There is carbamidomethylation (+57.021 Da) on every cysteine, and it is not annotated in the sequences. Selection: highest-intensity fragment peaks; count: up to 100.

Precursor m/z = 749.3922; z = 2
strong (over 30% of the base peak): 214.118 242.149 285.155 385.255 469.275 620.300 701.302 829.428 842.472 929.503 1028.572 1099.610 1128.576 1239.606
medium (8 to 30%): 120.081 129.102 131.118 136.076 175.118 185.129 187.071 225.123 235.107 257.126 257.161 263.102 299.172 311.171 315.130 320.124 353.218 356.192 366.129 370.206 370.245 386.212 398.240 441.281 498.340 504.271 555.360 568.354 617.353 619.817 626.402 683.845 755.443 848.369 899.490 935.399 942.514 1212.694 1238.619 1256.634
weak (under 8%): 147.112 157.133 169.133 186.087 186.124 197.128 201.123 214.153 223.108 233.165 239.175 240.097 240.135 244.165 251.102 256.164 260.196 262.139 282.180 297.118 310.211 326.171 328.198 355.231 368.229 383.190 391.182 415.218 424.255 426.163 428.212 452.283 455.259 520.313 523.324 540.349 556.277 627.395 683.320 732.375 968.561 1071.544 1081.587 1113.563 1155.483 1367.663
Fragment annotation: 147.11 is y1, 262.14 is y2, 391.18 is y3, 504.27 is y4, 617.35 is y5, 732.38 is y6, 829.43 is y7, 415.22 is y7²⁺, 942.51 is y8, 1071.54 is y9, 1128.58 is y10, 1256.63 is y11, 242.15 is b2, 370.21 is b3, 556.28 is b5, 129.10 is y1-H2O, 1238.62 is y11-H2O, 1239.61 is y11-NH3, 619.82 is y11-H2O²⁺, 620.30 is y11-NH3²⁺, 1367.66 is y12-NH3, 683.85 is y12-H2O²⁺, 225.12 is b2-NH3, 214.15 is a2, 297.12 is internal QGE-H2O, 315.13 is internal QGE, 326.17 is internal IPD, 428.21 is internal QGEI, 683.32 is internal PDILED
Sequence: IQQGEIPDILEDK
Chance of being right: 99%
Competing matches: none found
Modifications: none | Molecular formula: C65H108N16O24 | Intensity explained: 31% | Bonds covered: 11 of 12 | Order not shown by the fragments: I1-Q2
Further peaks fit a co-eluting peptide: GGVALAVSSEAGLPIR (2+), giving 175.12 is y1, 214.12 is b3, 285.16 is b4, 385.26 is y3, 398.24 is b5, 469.28 is b6, 498.34 is y4, 555.36 is y5, 626.40 is y6, 755.44 is y7, 842.47 is y8, 929.50 is y9, 1028.57 is y10, 1099.61 is y11, 1212.69 is y12

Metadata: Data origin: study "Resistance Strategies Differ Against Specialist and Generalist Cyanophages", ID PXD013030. Recorded for this sample: organism: Synechococcus; treatment: cyanophage infection. The digestion used trypsin. Spectra were acquired by HCD fragmentation; the instrument was Q Exactive.